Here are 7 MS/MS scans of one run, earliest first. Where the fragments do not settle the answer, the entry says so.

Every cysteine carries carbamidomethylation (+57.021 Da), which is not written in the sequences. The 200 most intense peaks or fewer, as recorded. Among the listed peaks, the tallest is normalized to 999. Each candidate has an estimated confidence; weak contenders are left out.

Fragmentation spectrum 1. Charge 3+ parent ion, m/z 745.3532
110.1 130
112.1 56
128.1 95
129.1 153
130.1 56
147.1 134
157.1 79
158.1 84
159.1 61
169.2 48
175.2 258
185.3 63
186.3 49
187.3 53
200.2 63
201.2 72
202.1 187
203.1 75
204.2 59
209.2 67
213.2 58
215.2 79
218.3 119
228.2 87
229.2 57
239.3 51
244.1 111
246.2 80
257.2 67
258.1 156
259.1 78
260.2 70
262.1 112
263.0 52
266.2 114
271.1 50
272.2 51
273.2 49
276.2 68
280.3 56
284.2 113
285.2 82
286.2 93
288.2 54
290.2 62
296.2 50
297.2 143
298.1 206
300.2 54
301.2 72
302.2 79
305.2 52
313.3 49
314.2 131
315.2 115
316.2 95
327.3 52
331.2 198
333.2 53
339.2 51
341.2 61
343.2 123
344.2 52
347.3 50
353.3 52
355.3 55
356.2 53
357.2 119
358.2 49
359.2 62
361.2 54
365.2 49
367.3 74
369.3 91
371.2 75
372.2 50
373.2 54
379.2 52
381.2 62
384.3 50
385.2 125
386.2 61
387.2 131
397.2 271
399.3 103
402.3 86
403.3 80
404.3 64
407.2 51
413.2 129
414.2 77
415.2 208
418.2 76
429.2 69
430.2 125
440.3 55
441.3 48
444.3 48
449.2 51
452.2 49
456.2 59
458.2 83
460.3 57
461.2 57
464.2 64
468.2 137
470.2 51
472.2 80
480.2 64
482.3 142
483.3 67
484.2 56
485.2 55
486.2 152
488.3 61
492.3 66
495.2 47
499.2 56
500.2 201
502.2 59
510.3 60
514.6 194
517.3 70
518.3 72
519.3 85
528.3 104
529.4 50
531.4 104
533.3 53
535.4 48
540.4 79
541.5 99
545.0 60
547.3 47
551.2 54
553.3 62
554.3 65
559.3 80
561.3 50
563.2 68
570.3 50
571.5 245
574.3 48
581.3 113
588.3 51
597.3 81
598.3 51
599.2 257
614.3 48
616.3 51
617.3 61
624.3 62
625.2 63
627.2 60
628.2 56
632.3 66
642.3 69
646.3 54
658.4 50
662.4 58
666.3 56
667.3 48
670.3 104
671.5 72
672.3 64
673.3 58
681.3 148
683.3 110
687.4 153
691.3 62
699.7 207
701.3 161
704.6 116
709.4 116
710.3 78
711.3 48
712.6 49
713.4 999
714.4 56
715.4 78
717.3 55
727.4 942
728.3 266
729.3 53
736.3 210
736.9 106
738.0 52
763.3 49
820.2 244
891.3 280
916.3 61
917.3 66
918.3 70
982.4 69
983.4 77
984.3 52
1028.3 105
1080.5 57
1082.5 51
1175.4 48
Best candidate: EGGASEVATM(ox)MHAADNIEKVR isolated at M+2
Posterior probability: 0.75
Also possible: EGGASEVATMM(ox)HAADNIEKVR isolated at M+2 (prob. 0.20)
These differ only in where the modification sits.
Fragment ions under the best match: y1 = 175.2, y4 = 531.4, b3 = 244.1, b8 = 701.3, b11 = 1080.5, b4-H2O = 297.2, b8-H2O = 683.3, y1-NH3 or b4++ = 158.1, y4++ or b6++ = 266.2, y3 or b5 = 402.3, Imm-H = 110.1

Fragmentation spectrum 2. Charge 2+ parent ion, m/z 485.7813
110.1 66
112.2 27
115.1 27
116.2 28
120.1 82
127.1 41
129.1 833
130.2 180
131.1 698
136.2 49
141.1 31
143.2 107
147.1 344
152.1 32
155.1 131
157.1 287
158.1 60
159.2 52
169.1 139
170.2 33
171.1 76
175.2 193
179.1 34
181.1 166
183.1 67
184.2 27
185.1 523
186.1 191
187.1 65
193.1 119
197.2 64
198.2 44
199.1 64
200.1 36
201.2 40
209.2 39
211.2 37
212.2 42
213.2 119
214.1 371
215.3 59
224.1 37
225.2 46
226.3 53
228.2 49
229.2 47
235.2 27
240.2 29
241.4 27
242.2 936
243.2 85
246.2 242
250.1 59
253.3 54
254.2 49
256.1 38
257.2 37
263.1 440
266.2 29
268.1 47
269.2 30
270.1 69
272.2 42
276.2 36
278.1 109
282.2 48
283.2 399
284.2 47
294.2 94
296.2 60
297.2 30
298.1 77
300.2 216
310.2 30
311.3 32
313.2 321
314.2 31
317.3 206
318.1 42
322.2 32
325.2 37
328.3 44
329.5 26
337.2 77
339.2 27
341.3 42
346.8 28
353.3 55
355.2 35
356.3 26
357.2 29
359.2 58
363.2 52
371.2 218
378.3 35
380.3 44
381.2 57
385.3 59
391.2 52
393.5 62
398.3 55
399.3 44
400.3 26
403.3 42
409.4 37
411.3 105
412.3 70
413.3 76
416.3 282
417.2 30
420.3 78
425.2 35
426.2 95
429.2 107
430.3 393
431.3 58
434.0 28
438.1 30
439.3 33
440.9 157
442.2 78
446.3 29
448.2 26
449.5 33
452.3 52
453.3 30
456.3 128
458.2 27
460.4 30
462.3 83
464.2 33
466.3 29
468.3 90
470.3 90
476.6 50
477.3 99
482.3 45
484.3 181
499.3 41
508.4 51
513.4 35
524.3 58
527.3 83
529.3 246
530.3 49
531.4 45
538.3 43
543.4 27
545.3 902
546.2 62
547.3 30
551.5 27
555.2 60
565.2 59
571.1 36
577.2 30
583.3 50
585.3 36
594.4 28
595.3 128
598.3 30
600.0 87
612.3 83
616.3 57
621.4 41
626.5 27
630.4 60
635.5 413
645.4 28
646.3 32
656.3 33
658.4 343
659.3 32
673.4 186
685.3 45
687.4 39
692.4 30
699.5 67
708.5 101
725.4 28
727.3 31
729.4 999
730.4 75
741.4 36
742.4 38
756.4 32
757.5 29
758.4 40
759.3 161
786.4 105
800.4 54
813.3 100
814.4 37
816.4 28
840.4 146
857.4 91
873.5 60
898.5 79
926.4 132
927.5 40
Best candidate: (+26)-SQAIEGLVK
Posterior probability: 0.80
Also possible: n/a
Fragment ions: y1 = 147.1, y2 = 246.2, y3 = 359.2, y4 = 416.3, y5 = 545.3, y6 = 658.4, y7 = 729.4, y8 = 857.4, y8++ = 429.2, b2 = 242.2, b3 = 313.2, b4 = 426.2, b5 = 555.2, b6 = 612.3, b7 = 725.4, y1-H2O = 129.1, y8-NH3 = 840.4, b2-H2O = 224.1, b5-NH3 = 538.3, b6-NH3 = 595.3, a2 = 214.1, y5-H2O or a5 = 527.3, y4 M+1 = 417.2, y5 M+1 = 546.2, y6 M+1 = 659.3, y7 M+1 = 730.4

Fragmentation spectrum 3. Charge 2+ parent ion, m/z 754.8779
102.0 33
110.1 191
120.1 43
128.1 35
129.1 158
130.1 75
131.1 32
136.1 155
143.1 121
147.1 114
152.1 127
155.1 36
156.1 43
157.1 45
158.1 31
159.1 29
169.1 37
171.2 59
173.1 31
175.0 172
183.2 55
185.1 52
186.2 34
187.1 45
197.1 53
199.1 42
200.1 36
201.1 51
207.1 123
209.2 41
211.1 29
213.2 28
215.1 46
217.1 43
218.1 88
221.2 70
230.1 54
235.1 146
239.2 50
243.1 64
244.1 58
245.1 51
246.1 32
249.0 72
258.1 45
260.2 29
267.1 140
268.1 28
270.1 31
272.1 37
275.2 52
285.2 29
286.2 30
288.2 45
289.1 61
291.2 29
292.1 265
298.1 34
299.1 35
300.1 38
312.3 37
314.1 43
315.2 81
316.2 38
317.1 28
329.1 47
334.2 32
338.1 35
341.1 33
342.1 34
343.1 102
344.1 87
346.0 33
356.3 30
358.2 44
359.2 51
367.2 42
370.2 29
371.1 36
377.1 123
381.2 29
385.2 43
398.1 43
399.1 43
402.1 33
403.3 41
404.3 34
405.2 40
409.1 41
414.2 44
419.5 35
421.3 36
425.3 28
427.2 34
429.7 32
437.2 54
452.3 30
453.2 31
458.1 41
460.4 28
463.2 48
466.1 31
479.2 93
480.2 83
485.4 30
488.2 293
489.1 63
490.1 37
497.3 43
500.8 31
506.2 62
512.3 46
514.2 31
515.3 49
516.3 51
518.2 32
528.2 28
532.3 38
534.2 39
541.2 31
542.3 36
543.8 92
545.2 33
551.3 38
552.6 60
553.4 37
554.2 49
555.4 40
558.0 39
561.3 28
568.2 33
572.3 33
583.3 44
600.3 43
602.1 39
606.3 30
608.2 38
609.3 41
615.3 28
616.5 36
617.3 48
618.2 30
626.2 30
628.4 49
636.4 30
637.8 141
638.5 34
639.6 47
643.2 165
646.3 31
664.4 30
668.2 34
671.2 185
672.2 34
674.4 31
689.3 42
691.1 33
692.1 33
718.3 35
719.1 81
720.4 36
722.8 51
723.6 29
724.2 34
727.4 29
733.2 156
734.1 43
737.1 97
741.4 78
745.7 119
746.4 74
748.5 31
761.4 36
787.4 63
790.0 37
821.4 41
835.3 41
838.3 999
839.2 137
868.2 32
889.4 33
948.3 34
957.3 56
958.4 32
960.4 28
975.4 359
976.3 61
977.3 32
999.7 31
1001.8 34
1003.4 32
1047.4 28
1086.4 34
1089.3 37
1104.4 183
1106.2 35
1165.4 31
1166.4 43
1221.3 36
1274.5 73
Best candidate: AYGIEHPD(-h2o)EGVALR
Posterior probability: 0.65
Also possible: AYGIEHPDE(-h2o)GVALR (prob. 0.20)
These differ only in where the modification sits.
Fragment ions under the best match: y1 = 175.0, y2 = 288.2, y3 = 359.2, y5 = 515.3, y8 = 838.3, y9 = 975.4, y9++ = 488.2, y10 = 1104.4, y12++ = 637.8, y13++ = 719.1, b2 = 235.1, b3 = 292.1, b4 = 405.2, b5 = 534.2, b6 = 671.2, y9-H2O++ = 479.2, y10-H2O = 1086.4, y10-H2O++ = 543.8, a2 = 207.1, a4 = 377.1, a5 = 506.2, a6 = 643.2, parent-H2O++ = 745.7, Imm-H = 110.1, Imm-Y = 136.1, b6 M+1 = 672.2, y8 M+1 = 839.2

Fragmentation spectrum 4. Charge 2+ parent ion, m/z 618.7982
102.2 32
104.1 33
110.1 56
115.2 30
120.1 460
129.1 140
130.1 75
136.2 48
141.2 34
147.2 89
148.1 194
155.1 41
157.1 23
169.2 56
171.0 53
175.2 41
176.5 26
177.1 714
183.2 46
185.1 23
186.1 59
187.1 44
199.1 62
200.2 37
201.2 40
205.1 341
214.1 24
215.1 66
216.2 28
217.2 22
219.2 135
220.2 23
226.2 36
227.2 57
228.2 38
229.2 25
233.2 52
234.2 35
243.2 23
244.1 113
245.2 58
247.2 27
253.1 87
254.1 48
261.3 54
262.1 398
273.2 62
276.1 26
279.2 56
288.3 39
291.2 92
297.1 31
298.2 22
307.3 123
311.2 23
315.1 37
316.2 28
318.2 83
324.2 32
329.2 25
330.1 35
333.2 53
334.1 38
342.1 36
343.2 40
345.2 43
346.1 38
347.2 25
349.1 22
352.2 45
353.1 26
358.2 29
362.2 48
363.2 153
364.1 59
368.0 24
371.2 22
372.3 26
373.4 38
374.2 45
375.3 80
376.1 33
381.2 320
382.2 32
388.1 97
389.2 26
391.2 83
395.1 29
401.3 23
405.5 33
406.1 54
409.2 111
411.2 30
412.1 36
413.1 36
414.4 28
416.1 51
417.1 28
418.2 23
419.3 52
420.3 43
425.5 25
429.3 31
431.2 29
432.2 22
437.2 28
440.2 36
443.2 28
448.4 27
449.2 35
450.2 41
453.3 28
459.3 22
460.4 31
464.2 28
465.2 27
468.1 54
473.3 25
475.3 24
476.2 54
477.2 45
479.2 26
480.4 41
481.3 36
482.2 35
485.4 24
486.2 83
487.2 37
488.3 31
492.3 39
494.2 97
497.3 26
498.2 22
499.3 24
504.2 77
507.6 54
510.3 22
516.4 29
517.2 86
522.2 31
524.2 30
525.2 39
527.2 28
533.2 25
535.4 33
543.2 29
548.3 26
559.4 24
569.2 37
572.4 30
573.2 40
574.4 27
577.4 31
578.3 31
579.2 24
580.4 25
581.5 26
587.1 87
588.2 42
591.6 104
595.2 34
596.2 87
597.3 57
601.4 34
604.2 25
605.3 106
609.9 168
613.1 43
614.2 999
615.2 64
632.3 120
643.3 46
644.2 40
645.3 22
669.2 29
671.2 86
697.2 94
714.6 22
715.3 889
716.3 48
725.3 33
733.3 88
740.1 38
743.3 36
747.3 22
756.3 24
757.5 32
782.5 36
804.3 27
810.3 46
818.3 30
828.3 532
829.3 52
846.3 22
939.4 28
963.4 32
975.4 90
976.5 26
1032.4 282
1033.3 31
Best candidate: no reliable match

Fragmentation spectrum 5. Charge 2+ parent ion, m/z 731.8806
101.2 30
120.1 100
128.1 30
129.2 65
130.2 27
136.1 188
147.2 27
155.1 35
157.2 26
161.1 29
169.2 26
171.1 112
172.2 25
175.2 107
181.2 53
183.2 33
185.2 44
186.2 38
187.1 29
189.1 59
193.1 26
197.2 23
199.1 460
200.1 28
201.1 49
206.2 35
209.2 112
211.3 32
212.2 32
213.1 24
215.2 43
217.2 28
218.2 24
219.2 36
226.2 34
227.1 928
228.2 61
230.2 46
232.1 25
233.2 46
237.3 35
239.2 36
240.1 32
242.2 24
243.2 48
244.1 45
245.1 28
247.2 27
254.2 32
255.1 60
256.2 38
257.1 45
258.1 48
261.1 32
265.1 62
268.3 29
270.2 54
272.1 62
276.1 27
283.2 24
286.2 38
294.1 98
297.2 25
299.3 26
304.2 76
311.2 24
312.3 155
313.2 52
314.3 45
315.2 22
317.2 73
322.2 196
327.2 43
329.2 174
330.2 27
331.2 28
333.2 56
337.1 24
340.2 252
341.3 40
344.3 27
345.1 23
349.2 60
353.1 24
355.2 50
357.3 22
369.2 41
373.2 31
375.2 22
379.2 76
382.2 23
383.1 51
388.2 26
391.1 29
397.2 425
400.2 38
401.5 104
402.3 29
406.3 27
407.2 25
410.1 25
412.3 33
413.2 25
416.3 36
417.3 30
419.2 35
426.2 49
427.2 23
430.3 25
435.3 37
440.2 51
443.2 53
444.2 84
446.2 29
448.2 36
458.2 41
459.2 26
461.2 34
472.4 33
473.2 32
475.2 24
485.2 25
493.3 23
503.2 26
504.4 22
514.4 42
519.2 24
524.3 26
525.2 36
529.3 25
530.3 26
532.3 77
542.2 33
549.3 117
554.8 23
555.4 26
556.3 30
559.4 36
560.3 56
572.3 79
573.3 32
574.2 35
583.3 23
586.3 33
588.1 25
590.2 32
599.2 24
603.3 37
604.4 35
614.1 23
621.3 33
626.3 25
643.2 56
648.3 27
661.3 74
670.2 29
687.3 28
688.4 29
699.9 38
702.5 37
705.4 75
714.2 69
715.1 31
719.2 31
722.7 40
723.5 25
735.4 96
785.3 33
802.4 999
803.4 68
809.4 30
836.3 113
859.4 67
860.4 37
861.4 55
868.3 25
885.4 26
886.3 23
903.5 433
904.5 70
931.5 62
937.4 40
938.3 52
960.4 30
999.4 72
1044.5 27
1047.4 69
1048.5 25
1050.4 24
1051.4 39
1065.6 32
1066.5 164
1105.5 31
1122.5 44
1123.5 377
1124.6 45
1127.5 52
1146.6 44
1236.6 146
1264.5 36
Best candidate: (+26)-EALGYTPGVTVSSR
Posterior probability: 0.80
Also possible: n/a
Fragment ions: y1 = 175.2, y3 = 349.2, y4 = 448.2, y5 = 549.3, y6 = 648.3, y7 = 705.4, y8 = 802.4, y9 = 903.5, y10 = 1066.5, y11 = 1123.5, y12 = 1236.6, b2 = 227.1, b3 = 340.2, b4 = 397.2, b5 = 560.3, b6 = 661.3, y7-H2O = 687.3, b2-H2O = 209.2, b3-H2O = 322.2, b4-H2O = 379.2, b5-H2O = 542.2, a1 = 128.1, a2 = 199.1, a3 = 312.3, a4 = 369.2, Imm-Y = 136.1, y8 M+1 = 803.4, y9 M+1 = 904.5, y11 M+1 = 1124.6

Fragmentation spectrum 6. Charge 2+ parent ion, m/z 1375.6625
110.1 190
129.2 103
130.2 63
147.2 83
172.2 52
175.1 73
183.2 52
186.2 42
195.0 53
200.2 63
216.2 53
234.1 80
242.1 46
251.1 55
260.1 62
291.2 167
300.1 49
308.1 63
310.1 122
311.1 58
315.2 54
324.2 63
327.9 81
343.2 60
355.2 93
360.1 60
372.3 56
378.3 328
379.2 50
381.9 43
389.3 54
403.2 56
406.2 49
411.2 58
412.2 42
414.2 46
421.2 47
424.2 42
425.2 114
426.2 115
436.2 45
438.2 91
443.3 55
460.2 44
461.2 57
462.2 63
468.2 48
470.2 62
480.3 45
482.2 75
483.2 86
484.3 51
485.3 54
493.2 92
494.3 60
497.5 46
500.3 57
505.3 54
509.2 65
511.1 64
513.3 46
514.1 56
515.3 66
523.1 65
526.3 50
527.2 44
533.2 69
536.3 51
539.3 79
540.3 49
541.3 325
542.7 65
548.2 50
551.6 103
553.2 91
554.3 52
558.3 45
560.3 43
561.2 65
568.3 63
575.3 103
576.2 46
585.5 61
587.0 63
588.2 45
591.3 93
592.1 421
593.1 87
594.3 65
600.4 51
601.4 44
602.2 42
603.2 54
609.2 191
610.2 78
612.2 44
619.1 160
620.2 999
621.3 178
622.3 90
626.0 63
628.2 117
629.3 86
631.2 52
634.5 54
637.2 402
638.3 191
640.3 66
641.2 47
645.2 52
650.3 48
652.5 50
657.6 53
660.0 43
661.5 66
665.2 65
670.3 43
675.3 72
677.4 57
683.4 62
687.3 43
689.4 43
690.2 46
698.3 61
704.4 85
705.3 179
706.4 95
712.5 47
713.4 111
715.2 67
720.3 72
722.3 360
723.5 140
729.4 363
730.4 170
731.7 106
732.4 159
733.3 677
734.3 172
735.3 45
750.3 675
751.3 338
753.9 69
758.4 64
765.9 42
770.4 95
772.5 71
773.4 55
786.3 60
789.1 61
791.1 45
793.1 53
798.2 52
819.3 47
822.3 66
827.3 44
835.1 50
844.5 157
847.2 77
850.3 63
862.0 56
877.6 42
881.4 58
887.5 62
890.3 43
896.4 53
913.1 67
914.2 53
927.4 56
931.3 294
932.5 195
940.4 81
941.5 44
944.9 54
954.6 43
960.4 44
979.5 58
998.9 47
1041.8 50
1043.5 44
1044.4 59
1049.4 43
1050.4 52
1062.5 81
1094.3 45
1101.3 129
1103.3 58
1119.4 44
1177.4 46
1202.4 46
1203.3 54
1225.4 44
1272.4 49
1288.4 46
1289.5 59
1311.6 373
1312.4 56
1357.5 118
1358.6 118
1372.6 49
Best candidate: QAQDGHLPTLN(deam)LTASTGISDTSYSGSK
Posterior probability: 0.45
Also possible: QAQDGHLPTLNLTASTGISDTSYSGSK isolated at M+1 (prob. 0.10)
The extra dalton could be deamidation or an isotope peak.
Fragment ions under the best match: y1 = 147.2, y2 = 234.1, y3 = 291.2, y4 = 378.3, y5 = 541.3, y6 = 628.2, y7 = 729.4, y8 = 844.5, y26++ = 1311.6, b4 = 443.3, b6 = 637.2, b7 = 750.3, y2-H2O = 216.2, b3-H2O = 310.1, b4-H2O = 425.2, b4-NH3 = 426.2, b5-NH3 = 483.2, b6-NH3 = 620.2, b7-H2O = 732.4, b7-NH3 = 733.3, a2 = 172.2, a6 = 609.2, y9 or b9-NH3 = 931.3, Imm-H = 110.1, y4 M+1 = 379.2, b6-NH3 M+1 = 621.3, b6 M+1 = 638.3, y7 M+1 = 730.4, b7-NH3 M+1 = 734.3, b7 M+1 = 751.3

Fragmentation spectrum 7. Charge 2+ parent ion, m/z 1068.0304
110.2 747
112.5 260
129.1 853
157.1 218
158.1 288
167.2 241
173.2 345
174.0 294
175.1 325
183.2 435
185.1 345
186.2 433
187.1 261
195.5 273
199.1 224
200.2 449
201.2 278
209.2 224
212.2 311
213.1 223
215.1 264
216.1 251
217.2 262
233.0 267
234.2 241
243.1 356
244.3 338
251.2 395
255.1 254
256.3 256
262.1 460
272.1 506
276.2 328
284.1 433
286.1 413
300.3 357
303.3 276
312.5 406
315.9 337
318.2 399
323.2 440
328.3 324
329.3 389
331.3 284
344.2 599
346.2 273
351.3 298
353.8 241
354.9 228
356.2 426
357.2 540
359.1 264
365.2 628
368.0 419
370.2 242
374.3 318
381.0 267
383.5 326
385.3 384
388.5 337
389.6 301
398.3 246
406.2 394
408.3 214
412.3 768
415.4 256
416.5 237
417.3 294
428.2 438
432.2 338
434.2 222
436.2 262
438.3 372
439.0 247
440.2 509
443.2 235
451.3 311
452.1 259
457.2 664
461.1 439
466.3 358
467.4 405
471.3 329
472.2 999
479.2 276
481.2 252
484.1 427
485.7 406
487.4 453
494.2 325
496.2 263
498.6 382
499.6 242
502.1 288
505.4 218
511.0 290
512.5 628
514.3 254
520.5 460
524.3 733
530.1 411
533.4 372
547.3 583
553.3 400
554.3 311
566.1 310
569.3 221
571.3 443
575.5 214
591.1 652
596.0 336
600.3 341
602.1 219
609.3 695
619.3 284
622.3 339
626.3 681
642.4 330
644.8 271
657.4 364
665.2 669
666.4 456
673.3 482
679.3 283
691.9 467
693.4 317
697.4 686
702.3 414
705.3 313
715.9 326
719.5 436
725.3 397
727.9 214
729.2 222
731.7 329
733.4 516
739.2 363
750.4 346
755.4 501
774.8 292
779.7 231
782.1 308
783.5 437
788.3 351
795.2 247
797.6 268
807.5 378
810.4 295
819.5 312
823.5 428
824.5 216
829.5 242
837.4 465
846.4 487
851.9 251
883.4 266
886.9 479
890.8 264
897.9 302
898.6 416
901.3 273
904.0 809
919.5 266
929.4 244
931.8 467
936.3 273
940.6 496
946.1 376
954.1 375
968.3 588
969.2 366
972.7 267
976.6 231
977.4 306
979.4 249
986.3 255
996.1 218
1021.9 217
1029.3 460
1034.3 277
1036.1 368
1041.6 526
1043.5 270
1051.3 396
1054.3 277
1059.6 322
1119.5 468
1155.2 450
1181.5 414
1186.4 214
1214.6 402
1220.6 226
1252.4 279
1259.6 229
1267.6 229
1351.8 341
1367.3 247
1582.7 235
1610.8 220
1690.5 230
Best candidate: NPDIGEIHW(diox)TGGEPLLAQR
Posterior probability: 0.85
Also possible: n/a
Modified residues: dioxidation on W9; Matched intensity: 12%; Cleavages seen: 13 of 18
Fragment ions: y1 = 175.1, y2 = 303.3, y3 = 374.3, y4 = 487.4, y5 = 600.3, y6 = 697.4, y8 = 883.4, y9 = 940.6, y10 = 1041.6, y11 = 1259.6, y13++ = 755.4, b2 = 212.2, b4 = 440.2, b6 = 626.3, b11 = 1252.4, y1-H2O = 157.1, y1-NH3 = 158.1, y3-H2O = 356.2, y6-H2O = 679.3, b5-H2O = 479.2, b6-NH3 = 609.3

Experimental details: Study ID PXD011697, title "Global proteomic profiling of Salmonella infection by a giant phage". Sample source (organism): Salmonella phage SPN3US. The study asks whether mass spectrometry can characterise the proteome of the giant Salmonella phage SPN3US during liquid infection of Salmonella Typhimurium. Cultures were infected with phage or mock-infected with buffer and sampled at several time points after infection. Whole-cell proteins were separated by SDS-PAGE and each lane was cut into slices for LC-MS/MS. Sample details: material: cells; medium: M9CA medium with glucose. Digest: trypsin. Source instrument: Orbitrap Fusion Lumos. MS2 resolution: low (0.5 m/z tolerance).